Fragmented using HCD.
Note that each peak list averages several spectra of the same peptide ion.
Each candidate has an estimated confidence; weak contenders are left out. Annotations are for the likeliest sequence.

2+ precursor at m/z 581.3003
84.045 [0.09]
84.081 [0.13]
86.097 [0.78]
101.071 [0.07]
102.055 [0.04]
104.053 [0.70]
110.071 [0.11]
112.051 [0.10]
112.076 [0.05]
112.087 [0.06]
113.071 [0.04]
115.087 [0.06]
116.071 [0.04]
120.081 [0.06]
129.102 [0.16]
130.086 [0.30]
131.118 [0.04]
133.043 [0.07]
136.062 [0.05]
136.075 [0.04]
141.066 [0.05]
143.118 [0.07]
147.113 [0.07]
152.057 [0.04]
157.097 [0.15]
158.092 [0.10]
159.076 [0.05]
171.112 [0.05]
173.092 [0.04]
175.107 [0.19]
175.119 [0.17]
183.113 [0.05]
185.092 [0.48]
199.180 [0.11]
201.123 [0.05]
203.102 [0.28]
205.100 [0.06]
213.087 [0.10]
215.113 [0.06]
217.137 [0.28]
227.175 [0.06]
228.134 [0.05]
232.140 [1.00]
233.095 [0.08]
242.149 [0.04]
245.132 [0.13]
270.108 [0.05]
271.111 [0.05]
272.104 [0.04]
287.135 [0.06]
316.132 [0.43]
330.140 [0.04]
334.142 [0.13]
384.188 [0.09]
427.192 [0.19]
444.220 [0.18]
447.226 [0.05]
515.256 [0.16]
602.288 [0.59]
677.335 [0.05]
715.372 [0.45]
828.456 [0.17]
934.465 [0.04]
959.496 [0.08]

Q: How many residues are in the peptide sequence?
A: Length: 11 residues.

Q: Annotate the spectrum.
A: 175.119 y1 | 232.140 y2 | 444.220 y4 | 515.256 y5 | 602.288 y6 | 715.372 y7 | 828.456 y8 | 959.496 y9 | 203.102 b2 | 334.142 b3 | 447.226 b4 | 158.092 y1-NH3 | 215.113 y2-NH3 | 330.140 y3-NH3 | 427.192 y4-NH3 | 185.092 b2-H2O | 316.132 b3-H2O | 175.107 a2 | 141.066 int. SA-H2O | 159.076 int. SA | 183.113 int. LS-H2O | 199.180 int. LL-CO | 201.123 int. LS | 205.100 int. TM-CO | 213.087 int. PD | 217.137 int. ML-CO | 227.175 int. LL | 233.095 int. TM | 245.132 int. ML | 270.108 int. PDG | 86.097 imm(L/I) | 104.053 imm(M) | 112.087 imm(R-NH3)

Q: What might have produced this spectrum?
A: TTMLLSAPDGR [high]

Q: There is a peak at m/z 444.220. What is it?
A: The ion y4 gives the peak at m/z 444.220; it corresponds to the last 4 residues (PDGR), charge 1+.

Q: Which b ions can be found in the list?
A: b2, b3 and b4.

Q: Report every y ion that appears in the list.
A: y1, y2, y4, y5, y6, y7, y8 and y9.

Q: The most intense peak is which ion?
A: The peak at m/z 232.140 is y2: the last 2 residues (GR), charge 1+.